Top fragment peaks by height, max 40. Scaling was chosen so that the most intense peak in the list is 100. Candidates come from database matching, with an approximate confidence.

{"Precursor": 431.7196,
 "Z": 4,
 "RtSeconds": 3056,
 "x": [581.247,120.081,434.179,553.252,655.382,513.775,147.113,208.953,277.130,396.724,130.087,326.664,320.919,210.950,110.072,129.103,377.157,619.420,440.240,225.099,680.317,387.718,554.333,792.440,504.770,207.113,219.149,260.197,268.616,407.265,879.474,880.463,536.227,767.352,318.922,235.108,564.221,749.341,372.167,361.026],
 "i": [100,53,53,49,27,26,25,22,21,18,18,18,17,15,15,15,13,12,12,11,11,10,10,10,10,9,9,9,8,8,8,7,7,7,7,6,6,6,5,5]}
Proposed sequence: EQHGFVFSHTFFIK (confidence 0.99)
Error: -1.5 ppm | Share of listed intensity explained: 69% | Bond coverage: 8 of 13 | Order not fixed by the main ion series: E1-V6
Fragment matches: 147.113 [y1], 260.197 [y2], 407.265 [y3], 554.333 [y4], 655.382 [y5], 792.440 [y6], 396.724 [y6 2+], 879.474 [y7], 440.240 [y7 2+], 513.775 [y8 2+], 129.103 [y1-H2O], 130.087 [y1-NH3], 387.718 [y6-H2O 2+], 504.770 [y8-H2O 2+], 377.157 [b3-H2O], 434.179 [b4-H2O], 581.247 [b5-H2O], 680.317 [b6-H2O], 207.113 [int FS-CO], 225.099 [int SH], 235.108 [int FS], 372.167 [int FSH], 110.072 [H immonium], 120.081 [F immonium]

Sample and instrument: Sample from Homo sapiens. The spectra were recorded with HCD fragmentation.